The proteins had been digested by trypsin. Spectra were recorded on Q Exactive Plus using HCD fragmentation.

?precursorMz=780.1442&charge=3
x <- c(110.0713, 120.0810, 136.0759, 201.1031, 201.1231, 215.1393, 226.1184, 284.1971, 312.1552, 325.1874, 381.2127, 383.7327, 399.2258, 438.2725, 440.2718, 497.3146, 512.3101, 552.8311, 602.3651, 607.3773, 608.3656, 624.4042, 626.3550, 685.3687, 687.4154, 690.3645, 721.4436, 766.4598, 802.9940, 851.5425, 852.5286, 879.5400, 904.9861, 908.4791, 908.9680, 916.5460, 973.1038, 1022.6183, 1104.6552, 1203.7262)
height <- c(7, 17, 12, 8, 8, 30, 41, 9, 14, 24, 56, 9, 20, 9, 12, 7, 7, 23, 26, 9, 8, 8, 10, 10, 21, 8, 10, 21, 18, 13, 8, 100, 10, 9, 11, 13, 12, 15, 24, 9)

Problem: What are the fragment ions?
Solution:
201.1231 → LS internal
215.1393 → y2
226.1184 → PQ internal
284.1971 → LGL internal
325.1874 → PQV internal
381.2127 → y4-18
383.7327 → b7(2+)
399.2258 → y4
438.2725 → LPQV internal
440.2718 → b8(2+)
512.3101 → y5
552.8311 → b10(2+)
602.3651 → b11(2+)
626.3550 → y6
687.4154 → b13(2+)
766.4598 → b7
851.5425 → a8
852.5286 → y8
879.5400 → b8
1022.6183 → y10
1104.6552 → b10
1203.7262 → b11

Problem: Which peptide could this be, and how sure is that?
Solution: RPLSQLALPQVLGLILNLPSPV (99%)

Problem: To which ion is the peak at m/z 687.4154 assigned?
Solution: m/z 687.4154 represents b13(2+), namely the first 13 residues (RPLSQLALPQVLG), charge 2+.

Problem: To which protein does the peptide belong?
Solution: Josephin-2 (JOSD2, Q8TAC2), residues 91 to 112.

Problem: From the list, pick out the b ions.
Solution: b7, b8, b10, b11 and b13.